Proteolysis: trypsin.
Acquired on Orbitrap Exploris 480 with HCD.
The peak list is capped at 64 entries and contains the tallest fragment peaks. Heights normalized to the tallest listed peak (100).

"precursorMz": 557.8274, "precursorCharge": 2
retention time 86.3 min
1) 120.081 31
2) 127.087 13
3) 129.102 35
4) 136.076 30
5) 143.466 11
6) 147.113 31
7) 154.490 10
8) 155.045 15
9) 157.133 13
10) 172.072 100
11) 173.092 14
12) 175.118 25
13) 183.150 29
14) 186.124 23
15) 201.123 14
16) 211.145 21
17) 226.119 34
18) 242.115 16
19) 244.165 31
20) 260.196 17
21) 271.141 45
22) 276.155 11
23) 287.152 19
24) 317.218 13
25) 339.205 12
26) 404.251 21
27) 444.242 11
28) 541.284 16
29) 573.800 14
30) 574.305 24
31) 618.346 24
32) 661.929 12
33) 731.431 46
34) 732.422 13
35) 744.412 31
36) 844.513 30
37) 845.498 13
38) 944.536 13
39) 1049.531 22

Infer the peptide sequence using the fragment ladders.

The precursor is at m/z 557.8274, its charge is 2+, and its neutral mass is 1113.640 Da.

y ions read from the C-terminal end; the starting point is water plus a proton (19.018):
y1 147.113: +128.095 = K
y2 260.196: +113.083 = L/I
y3 317.218: +57.022 = G
y4 404.251: +87.033 = S
y6 618.346: +214.095 = a gap that may be D + V (this step gives no order)
y7 731.431: +113.085 = L/I
y8 844.513: +113.082 = L/I
Gap between the last y ion and the whole peptide (MH+): 270.13 = a gap that may be N + R (this step gives no order)

The b-ion series, read from the N-terminus, with a start of 1.007 (one proton):
b2 172.072: +171.065 = a gap that may be G + N (this step gives no order)
b3 271.141: +99.069 = V

Putting the steps together: <gap 171.065>VLL<gap 214.095>SGLK. This is not a full sequence. I and L are not distinguished.

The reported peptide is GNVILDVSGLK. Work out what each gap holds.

171.065 Da is GN, whose residues add up to 171.064.
214.095 Da is DV, whose residues add up to 214.095.
Its calculated mass is 1113.639 Da, and the precursor gives 1113.640.

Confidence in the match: 99%
Assignments:
- y1-H2O+, 129.102
- y1+, 147.113
- b2-NH3+, 155.045
- b2+, 172.072
- y2+, 260.196
- b3+, 271.141
- y3+, 317.218
- y4+, 404.251
- y6+, 618.346
- y7+, 731.431
- y8+, 844.513